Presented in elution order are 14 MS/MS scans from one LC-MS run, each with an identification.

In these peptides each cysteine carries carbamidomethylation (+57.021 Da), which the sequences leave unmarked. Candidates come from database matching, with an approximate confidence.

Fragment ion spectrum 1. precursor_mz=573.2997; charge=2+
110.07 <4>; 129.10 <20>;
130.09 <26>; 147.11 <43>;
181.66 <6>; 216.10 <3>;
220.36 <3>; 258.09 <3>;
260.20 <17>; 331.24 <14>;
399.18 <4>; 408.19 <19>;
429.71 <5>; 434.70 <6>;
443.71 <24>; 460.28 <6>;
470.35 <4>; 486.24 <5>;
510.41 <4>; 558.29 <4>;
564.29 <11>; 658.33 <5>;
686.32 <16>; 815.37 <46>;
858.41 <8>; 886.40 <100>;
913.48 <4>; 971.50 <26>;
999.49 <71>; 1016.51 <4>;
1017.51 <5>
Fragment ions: 886.40: b8; 999.49: b9; 815.37: b7; 147.11: y1; 971.50: a9; 130.09: y1-NH3; 443.71: b8 2+; 129.10: y1-H2O; 408.19: b7 2+; 260.20: y2; 686.32: b6; 331.24: y3; 564.29: p-H2O 2+; 858.41: a8; 460.28: y4; 434.70: b8-H2O 2+; 486.24: b4; 658.33: a6; 399.18: b7-H2O 2+; 913.48: y8-NH3; 216.10: b2
Interpretation: SQNRAEEAIK
How sure: firm
Competing matches: none found
Bond coverage: 6 of 9 | Protein's organism: Mycobacterium tuberculosis

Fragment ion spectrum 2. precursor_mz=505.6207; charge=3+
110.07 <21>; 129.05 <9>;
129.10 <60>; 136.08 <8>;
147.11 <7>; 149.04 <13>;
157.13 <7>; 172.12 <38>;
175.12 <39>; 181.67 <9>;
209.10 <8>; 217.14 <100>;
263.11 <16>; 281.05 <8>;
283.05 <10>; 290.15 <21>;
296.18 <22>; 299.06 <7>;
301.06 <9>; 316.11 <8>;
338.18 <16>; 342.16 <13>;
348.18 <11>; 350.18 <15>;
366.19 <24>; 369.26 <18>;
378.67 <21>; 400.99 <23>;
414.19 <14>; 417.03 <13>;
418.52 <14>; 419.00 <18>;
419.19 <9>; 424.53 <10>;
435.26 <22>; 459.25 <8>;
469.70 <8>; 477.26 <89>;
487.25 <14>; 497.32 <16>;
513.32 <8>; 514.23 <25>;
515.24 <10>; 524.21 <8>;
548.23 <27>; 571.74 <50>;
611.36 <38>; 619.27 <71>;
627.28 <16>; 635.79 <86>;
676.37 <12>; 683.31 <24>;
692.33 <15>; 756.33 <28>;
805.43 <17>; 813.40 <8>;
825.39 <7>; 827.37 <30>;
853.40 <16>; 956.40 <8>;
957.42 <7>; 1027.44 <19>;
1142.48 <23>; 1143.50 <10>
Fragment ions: 129.10: y1-H2O; 611.36: b5; 110.07: H immonium; 369.26: b3; 805.43: y6; 497.32: b4; 676.37: y5; 136.08: Y immonium; 513.32: y4; 147.11: y1
Interpretation: RLVQNVEYTHKK
How sure: good
Competing matches: none found
Bond coverage: 7 of 11 | Protein's organism: Mycobacterium tuberculosis
Probable co-eluting peptide: MIKDAEAHAEEDR, 3+, precursor 505.57. Ions: 175.12: y1; 290.15: y2; 419.19: y3; 548.23: y4; 619.27: y5; 756.33: y6; 827.37: y7; 1027.44: y9; 1142.48: y10

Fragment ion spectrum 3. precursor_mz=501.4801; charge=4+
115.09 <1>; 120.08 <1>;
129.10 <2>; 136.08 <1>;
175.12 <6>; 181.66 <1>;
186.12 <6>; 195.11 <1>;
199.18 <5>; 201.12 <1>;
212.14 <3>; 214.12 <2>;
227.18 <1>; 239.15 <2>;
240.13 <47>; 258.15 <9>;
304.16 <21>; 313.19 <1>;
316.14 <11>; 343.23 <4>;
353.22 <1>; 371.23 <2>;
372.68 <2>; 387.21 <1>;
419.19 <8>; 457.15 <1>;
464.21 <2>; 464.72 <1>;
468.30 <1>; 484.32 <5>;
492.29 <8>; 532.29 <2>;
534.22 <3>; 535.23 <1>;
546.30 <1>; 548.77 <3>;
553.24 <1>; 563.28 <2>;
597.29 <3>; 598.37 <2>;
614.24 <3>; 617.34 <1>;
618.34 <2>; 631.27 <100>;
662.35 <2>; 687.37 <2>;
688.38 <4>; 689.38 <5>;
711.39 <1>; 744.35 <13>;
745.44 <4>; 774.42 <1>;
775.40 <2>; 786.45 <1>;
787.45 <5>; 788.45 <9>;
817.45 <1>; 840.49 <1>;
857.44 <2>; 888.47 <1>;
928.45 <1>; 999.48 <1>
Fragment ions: 175.12: y1; 548.77: y10 2+; 597.29: y11 2+; 136.08: Y immonium; 535.23: b5-H2O; 120.08: F immonium; 464.72: y8 2+; 928.45: y8; 553.24: b5; 999.48: y9
Interpretation: QGYFGPCPPAGTGTHHYR
How sure: good
Competing matches: none found
Bond coverage: 6 of 17 | Protein's organism: Mycobacterium tuberculosis
Probable co-eluting peptide: GSLLPDDER, 2+, precursor 501.25. Ions: 258.15: b3; 304.16: y2; 371.23: b4; 419.19: y3; 534.22: y4; 631.27: y5; 744.35: y6; 857.44: y7

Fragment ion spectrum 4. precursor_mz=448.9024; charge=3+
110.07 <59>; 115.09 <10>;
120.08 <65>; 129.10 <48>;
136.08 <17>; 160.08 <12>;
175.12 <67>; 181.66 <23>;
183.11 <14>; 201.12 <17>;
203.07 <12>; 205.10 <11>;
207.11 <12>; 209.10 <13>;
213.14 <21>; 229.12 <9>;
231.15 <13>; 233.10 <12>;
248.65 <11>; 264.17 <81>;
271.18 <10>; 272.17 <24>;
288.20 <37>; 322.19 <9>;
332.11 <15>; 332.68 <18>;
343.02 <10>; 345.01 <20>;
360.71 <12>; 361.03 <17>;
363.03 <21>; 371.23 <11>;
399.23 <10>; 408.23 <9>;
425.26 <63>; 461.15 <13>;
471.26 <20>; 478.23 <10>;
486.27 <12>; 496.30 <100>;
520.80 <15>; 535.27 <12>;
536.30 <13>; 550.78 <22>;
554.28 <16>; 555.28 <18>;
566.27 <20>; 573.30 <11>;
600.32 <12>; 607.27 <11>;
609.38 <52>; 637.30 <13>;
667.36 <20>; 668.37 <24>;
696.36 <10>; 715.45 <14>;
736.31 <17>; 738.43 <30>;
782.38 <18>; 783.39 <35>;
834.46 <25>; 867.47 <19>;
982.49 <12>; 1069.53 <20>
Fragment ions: 496.30: y4; 175.12: y1; 120.08: F immonium; 425.26: y3; 110.07: H immonium; 609.38: y5; 288.20: y2; 738.43: y6; 213.14: y3 2+; 1069.53: y9; 867.47: y7; 736.31: b6; 209.10: internal AH; 461.15: internal SDEE; 360.71: y6-H2O 2+; 203.07: internal SD; 982.49: y8; 535.27: y9 2+; 248.65: y4 2+; 607.27: b5; 478.23: b4; 271.18: y2-NH3; 408.23: y3-NH3
Interpretation: KFSDEELAHLR
How sure: firm
Competing matches: none found
Bond coverage: 9 of 10 | Protein's organism: Mycobacterium tuberculosis

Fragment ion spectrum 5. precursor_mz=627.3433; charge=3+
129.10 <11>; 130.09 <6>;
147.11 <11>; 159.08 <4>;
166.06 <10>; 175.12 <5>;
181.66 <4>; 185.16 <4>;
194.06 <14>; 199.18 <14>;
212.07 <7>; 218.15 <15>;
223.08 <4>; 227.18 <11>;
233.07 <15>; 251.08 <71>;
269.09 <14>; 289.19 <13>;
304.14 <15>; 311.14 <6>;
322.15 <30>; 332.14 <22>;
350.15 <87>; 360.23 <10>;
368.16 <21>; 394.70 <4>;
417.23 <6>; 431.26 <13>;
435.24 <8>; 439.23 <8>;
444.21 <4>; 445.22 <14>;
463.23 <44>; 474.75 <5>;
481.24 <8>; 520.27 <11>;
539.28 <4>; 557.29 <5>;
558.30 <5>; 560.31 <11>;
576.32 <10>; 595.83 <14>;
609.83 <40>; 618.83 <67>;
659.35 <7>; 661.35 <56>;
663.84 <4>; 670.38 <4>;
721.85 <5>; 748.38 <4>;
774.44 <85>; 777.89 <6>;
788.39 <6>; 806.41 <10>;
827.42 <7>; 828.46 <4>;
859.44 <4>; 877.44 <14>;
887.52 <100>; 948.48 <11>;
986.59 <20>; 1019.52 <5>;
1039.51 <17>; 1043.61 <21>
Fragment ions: 463.23: y8-NH3 2+; 1039.51: y9; 199.18: a2; 520.27: y9 2+; 227.18: b2; 827.42: y15 2+; 777.89: y14 2+; 175.12: y1; 663.84: y12 2+; 748.38: y6
Interpretation: IIVLDTSVPGHHHGEIR
How sure: good
Competing matches: none found
Bond coverage: 6 of 16 | Protein's organism: Mycobacterium tuberculosis

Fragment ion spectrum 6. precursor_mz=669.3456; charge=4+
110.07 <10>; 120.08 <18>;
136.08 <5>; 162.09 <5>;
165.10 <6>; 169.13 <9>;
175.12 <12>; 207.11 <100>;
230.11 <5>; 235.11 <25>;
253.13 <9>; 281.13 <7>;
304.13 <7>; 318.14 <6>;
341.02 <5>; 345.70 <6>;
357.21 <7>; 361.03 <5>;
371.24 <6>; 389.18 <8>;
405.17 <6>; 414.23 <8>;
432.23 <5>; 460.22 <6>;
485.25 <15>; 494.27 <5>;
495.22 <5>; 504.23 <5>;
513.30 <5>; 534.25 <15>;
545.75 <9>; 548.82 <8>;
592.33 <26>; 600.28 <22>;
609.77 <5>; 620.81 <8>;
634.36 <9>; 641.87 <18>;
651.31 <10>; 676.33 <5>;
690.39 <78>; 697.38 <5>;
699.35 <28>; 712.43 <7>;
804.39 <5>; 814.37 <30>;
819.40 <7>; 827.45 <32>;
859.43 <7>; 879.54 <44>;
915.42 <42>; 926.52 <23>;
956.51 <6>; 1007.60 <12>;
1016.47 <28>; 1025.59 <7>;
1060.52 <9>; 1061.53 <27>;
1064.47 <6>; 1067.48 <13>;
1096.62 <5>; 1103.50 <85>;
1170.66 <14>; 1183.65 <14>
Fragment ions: 690.39: y6; 827.45: y7; 592.33: y11 2+; 926.52: y8; 641.87: y12 2+; 1183.65: y11; 175.12: y1; 110.07: H immonium; 548.82: y10 2+; 414.23: y7 2+; 357.21: internal VSAV; 1025.59: y9; 345.70: y6 2+; 697.38: y13-NH3 2+; 136.08: Y immonium; 513.30: y9 2+
Interpretation: VGPVLNHDDSETQVSAVVHPGVYVR
How sure: good
Competing matches: none found
Bond coverage: 8 of 24 | Protein's organism: Mycobacterium tuberculosis
Probable co-eluting peptide: SFSTTDVDFYR, 2+, precursor 669.30. Ions: 235.11: b2; 485.25: y3; 600.28: y4; 699.35: y5; 814.37: y6; 915.42: y7; 1016.47: y8; 1103.50: y9

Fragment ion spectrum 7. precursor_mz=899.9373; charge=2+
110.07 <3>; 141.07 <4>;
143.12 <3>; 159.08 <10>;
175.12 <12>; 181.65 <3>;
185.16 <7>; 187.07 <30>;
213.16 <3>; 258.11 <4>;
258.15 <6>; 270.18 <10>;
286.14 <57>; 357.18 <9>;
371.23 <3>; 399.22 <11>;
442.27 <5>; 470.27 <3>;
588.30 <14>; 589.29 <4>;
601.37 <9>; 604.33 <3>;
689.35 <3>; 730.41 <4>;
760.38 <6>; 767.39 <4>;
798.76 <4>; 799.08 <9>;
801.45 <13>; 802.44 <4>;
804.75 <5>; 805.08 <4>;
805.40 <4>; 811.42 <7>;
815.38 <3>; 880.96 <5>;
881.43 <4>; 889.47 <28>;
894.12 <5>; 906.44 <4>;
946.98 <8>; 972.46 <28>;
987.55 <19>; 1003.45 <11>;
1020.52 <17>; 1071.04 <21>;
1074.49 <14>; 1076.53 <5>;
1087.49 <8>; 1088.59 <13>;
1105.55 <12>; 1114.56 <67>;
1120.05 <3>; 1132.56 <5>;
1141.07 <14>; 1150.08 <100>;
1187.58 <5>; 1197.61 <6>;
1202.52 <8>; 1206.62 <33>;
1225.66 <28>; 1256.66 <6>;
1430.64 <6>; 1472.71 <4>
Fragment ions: 972.46: y9; 588.30: y5; 175.12: y1; 270.18: b3; 1087.49: y10; 1202.52: y11; 1430.64: y13; 760.38: y7; 689.35: y6; 143.12: a2
Interpretation: GLVVDLDDPDATPGVCR
How sure: good
Competing matches: none found
Bond coverage: 9 of 16 | Protein's organism: Mycobacterium tuberculosis
Probable co-eluting peptide: GEVIASTFDRPPSDHTSVAELAIER, 3+, precursor 899.79. Ions: 187.07: b2; 286.14: b3; 399.22: b4; 470.27: b5; 601.37: y5; 730.41: y6; 801.45: y7; 987.55: y9; 1225.66: y11; 1472.71: b14

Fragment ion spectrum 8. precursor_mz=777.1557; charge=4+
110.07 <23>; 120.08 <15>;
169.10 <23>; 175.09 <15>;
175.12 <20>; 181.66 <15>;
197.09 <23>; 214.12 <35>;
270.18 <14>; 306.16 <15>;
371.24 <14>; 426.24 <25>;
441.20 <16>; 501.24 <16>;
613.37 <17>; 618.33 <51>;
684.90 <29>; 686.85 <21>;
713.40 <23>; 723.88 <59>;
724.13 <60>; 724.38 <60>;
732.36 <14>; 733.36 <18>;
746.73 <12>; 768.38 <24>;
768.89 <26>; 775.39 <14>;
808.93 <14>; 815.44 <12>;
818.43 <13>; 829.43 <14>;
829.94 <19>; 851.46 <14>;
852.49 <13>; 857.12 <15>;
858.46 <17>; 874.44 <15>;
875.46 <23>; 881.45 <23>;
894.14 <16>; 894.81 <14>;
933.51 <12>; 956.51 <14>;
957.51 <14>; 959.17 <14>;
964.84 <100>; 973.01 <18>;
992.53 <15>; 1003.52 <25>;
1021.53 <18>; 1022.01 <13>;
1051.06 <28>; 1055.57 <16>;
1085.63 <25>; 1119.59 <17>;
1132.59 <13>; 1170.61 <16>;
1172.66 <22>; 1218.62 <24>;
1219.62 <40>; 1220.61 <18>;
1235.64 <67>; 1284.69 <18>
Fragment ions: 964.84: y27 3+; 1235.64: y11; 724.38: b14 2+ 13C; 723.88: b14 2+; 618.33: y11 2+; 214.12: b2; 1051.06: y20 2+; 426.24: y7 2+; 1218.62: y11-NH3; 197.09: b2-NH3; 110.07: H immonium; 686.85: y12 2+; 175.12: y1; 973.01: y18 2+; 613.37: y5; 858.46: b17-H2O 2+; 1119.59: y21 2+; 441.20: internal PDLD; 894.14: y25 3+; 851.46: y7; 371.24: y3; 746.73: y21 3+
Interpretation: VNPDLDLTHGVAITSSIHPTADTHIEPVR
How sure: good
Competing matches: none found
Bond coverage: 12 of 28 | Protein's organism: Mycobacterium tuberculosis

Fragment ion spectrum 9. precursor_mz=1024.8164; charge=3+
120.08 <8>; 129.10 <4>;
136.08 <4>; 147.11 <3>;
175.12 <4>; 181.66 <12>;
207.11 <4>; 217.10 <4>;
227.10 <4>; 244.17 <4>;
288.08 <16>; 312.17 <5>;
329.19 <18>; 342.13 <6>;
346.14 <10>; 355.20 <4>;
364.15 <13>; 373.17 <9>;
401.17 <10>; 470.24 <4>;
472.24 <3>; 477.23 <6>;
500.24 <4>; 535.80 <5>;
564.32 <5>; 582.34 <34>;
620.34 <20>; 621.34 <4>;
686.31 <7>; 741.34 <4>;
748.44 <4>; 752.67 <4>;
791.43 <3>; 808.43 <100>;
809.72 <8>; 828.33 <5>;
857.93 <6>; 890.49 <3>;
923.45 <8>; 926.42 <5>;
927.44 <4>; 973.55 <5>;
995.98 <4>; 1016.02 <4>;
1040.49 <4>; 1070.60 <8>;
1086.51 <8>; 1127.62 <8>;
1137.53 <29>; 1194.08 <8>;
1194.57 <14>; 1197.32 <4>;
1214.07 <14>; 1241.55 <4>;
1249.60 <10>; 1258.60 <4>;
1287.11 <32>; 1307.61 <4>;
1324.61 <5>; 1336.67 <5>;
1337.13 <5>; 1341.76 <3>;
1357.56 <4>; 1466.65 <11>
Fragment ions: 808.43: y8; 582.34: y6; 1287.11: y23 2+; 1137.53: y20 2+; 329.19: y3; 288.08: b3; 401.17: b4; 1249.60: y11; 373.17: a4; 1086.51: y10; 1194.08: y21 2+; 923.45: y9; 686.31: b7; 342.13: internal DPE; 312.17: y3-NH3; 741.34: internal PADRWD; 227.10: internal PE; 995.98: y17 2+; 1258.60: y22 2+; 500.24: b5; 175.12: y1; 136.08: Y immonium; 472.24: a5
Interpretation: GDDLVGEIPADRWDANVYYDPEPGVPGR
How sure: firm
Competing matches: none found
Bond coverage: 14 of 27 | Protein's organism: Mycobacterium tuberculosis

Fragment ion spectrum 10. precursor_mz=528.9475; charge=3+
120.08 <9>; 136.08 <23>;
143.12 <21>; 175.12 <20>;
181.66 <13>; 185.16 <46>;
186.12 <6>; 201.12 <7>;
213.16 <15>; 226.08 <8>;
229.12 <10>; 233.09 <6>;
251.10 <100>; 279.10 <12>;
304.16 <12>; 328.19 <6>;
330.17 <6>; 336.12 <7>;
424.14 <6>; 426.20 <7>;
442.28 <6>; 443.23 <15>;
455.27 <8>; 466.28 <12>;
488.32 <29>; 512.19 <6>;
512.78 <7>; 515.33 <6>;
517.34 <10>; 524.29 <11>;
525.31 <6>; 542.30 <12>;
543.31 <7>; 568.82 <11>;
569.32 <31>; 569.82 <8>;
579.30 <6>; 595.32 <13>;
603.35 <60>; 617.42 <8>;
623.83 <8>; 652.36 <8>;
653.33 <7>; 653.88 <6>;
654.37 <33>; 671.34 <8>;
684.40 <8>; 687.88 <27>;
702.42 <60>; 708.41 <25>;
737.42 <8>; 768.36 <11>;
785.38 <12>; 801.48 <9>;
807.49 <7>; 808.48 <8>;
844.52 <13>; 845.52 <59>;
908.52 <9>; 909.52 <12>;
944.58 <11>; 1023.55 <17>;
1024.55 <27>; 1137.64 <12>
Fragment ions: 251.10: a2; 708.41: y5; 136.08: Y immonium; 1023.55: y8; 595.32: y4; 466.28: y3; 279.10: b2; 568.82: y9 2+; 908.52: y7; 807.49: y6; 336.12: b3; 330.17: internal IDT; 653.88: y11 2+
Interpretation: DYGIIDTVLEYRK
How sure: firm
Competing matches: none found
Bond coverage: 9 of 12 | Protein's organism: Mycobacterium tuberculosis
Probable co-eluting peptide: QATAAVENVVDTIVR, 3+, precursor 529.29. Ions: 175.12: y1; 443.23: b5; 488.32: y4; 542.30: b6; 603.35: y5; 671.34: b7; 702.42: y6; 785.38: b8; 801.48: y7

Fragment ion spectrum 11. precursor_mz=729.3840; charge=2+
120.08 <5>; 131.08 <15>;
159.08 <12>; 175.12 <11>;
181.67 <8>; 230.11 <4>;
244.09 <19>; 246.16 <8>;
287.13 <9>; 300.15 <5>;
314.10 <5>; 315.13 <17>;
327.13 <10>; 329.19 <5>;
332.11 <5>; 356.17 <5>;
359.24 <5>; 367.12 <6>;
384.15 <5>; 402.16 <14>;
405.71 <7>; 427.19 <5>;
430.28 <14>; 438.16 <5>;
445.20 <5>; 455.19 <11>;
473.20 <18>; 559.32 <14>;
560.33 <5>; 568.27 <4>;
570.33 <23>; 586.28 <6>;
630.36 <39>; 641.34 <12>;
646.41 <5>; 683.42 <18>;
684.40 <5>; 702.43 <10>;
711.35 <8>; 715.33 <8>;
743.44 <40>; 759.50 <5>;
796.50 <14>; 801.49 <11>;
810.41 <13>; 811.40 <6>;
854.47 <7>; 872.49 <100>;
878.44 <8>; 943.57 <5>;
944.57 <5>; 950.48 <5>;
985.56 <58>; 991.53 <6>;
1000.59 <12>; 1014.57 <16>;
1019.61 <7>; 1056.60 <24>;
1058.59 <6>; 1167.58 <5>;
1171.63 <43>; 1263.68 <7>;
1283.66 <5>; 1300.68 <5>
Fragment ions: 872.49: y8; 985.56: y9; 1171.63: y11; 743.44: y7; 630.36: y6; 1056.60: y10; 244.09: internal QD; 473.20: b5; 315.13: internal AQD; 131.08: a2; 559.32: y5; 430.28: y4; 402.16: b4; 641.34: y12-H2O 2+; 159.08: b2; 455.19: b5-H2O; 175.12: y1; 287.13: b3; 246.16: y2; 715.33: b7; 854.47: y8-H2O; 586.28: b6; 445.20: a5; 384.15: b4-H2O; 359.24: y3; 300.15: internal DAI; 568.27: b6-H2O
Interpretation: SAQDAIELAEALAR
How sure: firm
Competing matches: none found
Bond coverage: 12 of 13 | Protein's organism: Mycobacterium tuberculosis

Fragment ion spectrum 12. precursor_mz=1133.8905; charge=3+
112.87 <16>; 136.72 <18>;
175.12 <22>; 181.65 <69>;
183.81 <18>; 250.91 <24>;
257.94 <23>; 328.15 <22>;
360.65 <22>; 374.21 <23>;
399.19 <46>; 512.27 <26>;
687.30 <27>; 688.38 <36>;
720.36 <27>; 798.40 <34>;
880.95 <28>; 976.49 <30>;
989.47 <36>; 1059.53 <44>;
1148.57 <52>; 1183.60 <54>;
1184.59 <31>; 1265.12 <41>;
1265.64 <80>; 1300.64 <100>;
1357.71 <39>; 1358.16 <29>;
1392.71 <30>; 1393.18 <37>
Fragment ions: 1300.64: y26 2+; 1183.60: y24 2+; 399.19: internal PTEA; 1059.53: y10; 1265.12: y25 2+; 688.38: y6; 798.40: y15 2+; 1392.71: y28 2+; 976.49: y19 2+; 687.30: b7; 512.27: internal PTEAI; 374.21: y3; 175.12: y1; 328.15: internal PTE
Interpretation: SSNPTEAIAYANAASTLAAHAQSLANADVQSAQR
How sure: good
Competing matches: none found
Bond coverage: 11 of 33 | Protein's organism: Mycobacterium tuberculosis

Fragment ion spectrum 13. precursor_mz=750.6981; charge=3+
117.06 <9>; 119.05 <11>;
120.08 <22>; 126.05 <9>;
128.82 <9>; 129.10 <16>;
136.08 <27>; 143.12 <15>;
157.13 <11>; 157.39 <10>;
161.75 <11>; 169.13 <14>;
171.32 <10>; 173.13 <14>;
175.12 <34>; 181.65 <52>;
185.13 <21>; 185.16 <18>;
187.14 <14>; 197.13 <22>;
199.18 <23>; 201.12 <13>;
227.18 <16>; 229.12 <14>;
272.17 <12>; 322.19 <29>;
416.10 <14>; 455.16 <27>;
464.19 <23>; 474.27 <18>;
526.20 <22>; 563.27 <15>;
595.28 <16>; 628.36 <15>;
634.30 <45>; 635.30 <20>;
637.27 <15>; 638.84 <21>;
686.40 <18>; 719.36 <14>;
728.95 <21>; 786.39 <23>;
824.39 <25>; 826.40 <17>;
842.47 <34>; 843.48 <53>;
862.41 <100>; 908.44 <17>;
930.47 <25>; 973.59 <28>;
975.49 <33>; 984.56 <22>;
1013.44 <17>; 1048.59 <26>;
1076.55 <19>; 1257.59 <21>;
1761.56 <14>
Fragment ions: 862.41: y7; 634.30: y5; 175.12: y1; 975.49: y8; 930.47: y17-H2O 2+; 786.39: b8; 464.19: y3; 1257.59: b12-H2O; 1076.55: y9; 563.27: y4
Interpretation: DKEASIAALCDTLIDAVCER
How sure: good
Competing matches: none found
Bond coverage: 8 of 19 | Protein's organism: Mycobacterium tuberculosis

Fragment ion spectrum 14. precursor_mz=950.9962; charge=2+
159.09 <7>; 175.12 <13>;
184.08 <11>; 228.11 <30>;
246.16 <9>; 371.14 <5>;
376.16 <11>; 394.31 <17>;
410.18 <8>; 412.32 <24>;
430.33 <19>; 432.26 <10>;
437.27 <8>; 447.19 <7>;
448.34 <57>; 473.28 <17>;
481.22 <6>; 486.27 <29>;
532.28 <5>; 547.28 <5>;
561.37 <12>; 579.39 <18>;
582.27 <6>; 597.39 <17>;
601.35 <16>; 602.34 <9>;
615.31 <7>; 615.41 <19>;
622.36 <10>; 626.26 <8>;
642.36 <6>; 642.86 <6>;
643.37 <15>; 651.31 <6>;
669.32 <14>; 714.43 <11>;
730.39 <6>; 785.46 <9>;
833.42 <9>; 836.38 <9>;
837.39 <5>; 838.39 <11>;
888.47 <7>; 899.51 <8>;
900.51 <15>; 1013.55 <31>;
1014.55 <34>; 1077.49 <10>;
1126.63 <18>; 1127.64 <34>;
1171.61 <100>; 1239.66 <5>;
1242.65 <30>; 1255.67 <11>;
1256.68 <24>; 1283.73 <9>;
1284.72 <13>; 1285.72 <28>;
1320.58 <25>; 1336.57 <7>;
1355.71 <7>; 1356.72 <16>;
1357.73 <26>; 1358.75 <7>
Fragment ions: 1171.61: y10; 1242.65: y11; 175.12: y1; 432.26: y4; 1355.71: y12; 888.47: y8; 159.09: W immonium; 730.39: b7; 642.36: y6-H2O; 547.28: y5
Interpretation: AVLDM(ox)LAPWEVLDAVSR
How sure: good
Competing matches: none found
Bond coverage: 7 of 16 | Protein's organism: Mycobacterium tuberculosis

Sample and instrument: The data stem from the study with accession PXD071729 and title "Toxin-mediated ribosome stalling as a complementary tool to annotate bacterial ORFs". The sample was taken from Mycobacterium tuberculosis H37Rv. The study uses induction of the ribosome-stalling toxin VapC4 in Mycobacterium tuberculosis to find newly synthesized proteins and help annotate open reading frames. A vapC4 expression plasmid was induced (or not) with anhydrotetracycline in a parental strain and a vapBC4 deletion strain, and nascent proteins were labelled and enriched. The proteins had been digested by trypsin. The instrument was Orbitrap Eclipse.